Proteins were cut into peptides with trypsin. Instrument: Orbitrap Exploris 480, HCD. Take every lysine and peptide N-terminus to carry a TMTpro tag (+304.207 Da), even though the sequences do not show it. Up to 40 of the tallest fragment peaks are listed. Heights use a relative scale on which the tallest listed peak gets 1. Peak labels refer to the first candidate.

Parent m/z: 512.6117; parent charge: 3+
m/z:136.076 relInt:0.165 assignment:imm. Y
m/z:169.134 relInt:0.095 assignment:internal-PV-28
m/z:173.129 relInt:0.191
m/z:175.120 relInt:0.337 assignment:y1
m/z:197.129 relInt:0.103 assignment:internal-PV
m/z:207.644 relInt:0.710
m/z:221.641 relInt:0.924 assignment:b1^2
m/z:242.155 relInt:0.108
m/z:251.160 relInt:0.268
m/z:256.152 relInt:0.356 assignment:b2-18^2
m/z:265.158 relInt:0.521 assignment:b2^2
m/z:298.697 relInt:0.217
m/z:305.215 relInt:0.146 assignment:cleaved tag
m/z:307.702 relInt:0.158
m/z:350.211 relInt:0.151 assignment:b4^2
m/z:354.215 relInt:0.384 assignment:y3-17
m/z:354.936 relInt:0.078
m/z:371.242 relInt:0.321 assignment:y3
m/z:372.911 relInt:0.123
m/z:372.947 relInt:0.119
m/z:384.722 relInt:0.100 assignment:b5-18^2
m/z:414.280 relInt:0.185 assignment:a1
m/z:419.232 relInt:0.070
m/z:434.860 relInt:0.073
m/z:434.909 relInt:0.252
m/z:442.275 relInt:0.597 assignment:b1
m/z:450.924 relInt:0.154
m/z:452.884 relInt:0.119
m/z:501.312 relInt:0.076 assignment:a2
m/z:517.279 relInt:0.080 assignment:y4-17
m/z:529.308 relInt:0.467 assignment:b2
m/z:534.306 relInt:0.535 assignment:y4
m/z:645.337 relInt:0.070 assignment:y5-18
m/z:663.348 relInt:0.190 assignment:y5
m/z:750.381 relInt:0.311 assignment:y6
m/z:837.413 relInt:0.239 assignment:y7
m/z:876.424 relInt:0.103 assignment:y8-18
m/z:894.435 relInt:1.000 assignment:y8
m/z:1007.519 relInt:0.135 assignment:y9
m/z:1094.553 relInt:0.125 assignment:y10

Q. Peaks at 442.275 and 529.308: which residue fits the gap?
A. A difference of 87.033 is observed; it matches serine (S), residue mass 87.032.

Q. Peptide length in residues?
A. Residues: 11.

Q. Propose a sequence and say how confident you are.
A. HSLGSSEYPVR (prob. 99%)

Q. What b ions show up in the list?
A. b1, b2 and b4.